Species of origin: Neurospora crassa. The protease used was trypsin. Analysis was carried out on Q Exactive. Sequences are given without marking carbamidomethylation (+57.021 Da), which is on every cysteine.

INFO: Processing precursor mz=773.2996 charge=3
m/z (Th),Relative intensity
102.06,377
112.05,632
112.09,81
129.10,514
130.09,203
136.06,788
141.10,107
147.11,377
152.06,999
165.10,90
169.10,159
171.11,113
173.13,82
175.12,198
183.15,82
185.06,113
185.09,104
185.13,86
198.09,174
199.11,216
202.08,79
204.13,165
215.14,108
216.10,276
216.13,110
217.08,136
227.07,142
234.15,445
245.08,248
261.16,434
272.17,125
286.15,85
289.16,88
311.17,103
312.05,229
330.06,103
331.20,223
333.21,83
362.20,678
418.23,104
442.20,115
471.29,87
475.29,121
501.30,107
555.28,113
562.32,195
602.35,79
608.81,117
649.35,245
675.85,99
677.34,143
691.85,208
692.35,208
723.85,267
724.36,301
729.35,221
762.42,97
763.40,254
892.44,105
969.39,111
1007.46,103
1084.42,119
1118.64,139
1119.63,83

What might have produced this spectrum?
IPTNEDS(ph)DDDEDENSSITGGK
Confidence in the match: 0.95

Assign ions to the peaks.
* 102.06 = imm. E
* 129.10 = y1-H2O
* 130.09 = y1-NH3
* 147.11 = y1
* 183.15 = a2
* 198.09 = internal TGG-H2O
* 204.13 = y2
* 216.10 = internal TGG
* 261.16 = y3
* 362.20 = y4
* 442.20 = internal PTNE
* 475.29 = y5
* 555.28 = b5
* 562.32 = y6
* 649.35 = y7
* 763.40 = y8
* 892.44 = y9
* 969.39 = b9-H3PO4
* 1007.46 = y10
* 1084.42 = b10-H3PO4

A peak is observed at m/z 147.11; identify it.
The ion y1 accounts for m/z 147.11: the last residue (K), charge 1+.